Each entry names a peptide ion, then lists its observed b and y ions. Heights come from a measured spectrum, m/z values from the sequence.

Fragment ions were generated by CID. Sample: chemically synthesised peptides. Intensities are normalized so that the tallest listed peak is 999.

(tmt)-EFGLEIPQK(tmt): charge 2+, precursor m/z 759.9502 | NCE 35
359.21 (rel. int. 140) "b1+"
376.28 (rel. int. 170) "y1+"
504.33 (rel. int. 30) "y2+"
506.28 (rel. int. 80) "b2+"
507.31 (rel. int. 20) "y7++"
563.30 (rel. int. 120) "b3+"
601.39 (rel. int. 999) "y3+"
676.39 (rel. int. 160) "b4+"
714.47 (rel. int. 250) "y4+"
805.43 (rel. int. 659) "b5+"
843.51 (rel. int. 100) "y5+"
918.51 (rel. int. 549) "b6+"
956.60 (rel. int. 40) "y6+"
1013.62 (rel. int. 120) "y7+"
1015.57 (rel. int. 10) "b7+"
1143.62 (rel. int. 50) "b8+"
1160.69 (rel. int. 120) "y8+"

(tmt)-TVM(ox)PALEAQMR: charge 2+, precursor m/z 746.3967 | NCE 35
430.29 (rel. int. 500) "b2+"
505.26 (rel. int. 999) "y4+"
915.47 (rel. int. 999) "y8+"
987.54 (rel. int. 500) "b7+"

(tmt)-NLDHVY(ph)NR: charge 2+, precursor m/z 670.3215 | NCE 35
289.16 (rel. int. 20) "y2+"
316.13 (rel. int. 20) "y4++"
344.21 (rel. int. 70) "b1+"
355.20 (rel. int. 20) "b4++"
404.73 (rel. int. 10) "b5++"
442.18 (rel. int. 80) "y6++"
457.30 (rel. int. 80) "b2+"
526.24 (rel. int. 30) "b6++"
532.19 (rel. int. 100) "y3+"
572.32 (rel. int. 999) "b3+"
583.27 (rel. int. 60) "b7++"
631.26 (rel. int. 310) "y4+"
709.38 (rel. int. 80) "b4+"
768.32 (rel. int. 859) "y5+"
808.45 (rel. int. 70) "b5+"
883.35 (rel. int. 80) "y6+"
996.43 (rel. int. 60) "y7+"
1051.48 (rel. int. 30) "b6+"
1165.52 (rel. int. 60) "b7+"

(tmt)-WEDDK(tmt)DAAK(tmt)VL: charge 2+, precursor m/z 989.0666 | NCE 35
416.25 (rel. int. 40) "b1+"
545.29 (rel. int. 90) "b2+"
588.43 (rel. int. 130) "y3+"
601.90 (rel. int. 330) "y7++"
624.32 (rel. int. 80) "b6++"
659.47 (rel. int. 310) "y4+"
660.32 (rel. int. 460) "b3+"
695.36 (rel. int. 30) "b8++"
716.92 (rel. int. 100) "y9++"
730.50 (rel. int. 629) "y5+"
775.35 (rel. int. 400) "b4+"
781.45 (rel. int. 40) "y10++"
845.53 (rel. int. 100) "y6+"
873.99 (rel. int. 999) "b9++"
923.52 (rel. int. 549) "b10++"
1132.60 (rel. int. 40) "b5+"
1202.79 (rel. int. 350) "y7+"
1247.63 (rel. int. 599) "b6+"
1317.81 (rel. int. 270) "y8+"
1318.67 (rel. int. 140) "b7+"
1389.71 (rel. int. 60) "b8+"
1432.84 (rel. int. 60) "y9+"
1561.88 (rel. int. 60) "y10+"

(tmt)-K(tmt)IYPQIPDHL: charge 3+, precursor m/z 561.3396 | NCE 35
269.16 (rel. int. 110) "y2+"
294.22 (rel. int. 40) "b1++"
350.76 (rel. int. 80) "b2++"
384.19 (rel. int. 20) "y3+"
410.22 (rel. int. 20) "y7++"
432.29 (rel. int. 350) "b3++"
480.82 (rel. int. 30) "b4++"
481.24 (rel. int. 220) "y4+"
544.85 (rel. int. 729) "b5++"
587.43 (rel. int. 190) "b1+"
594.32 (rel. int. 20) "y5+"
601.39 (rel. int. 769) "b6++"
649.92 (rel. int. 20) "b7++"
700.51 (rel. int. 20) "b2+"
707.43 (rel. int. 999) "b8++"
775.96 (rel. int. 60) "b9++"
819.44 (rel. int. 70) "y7+"
863.58 (rel. int. 60) "b3+"
1088.69 (rel. int. 20) "b5+"
1201.77 (rel. int. 10) "b6+"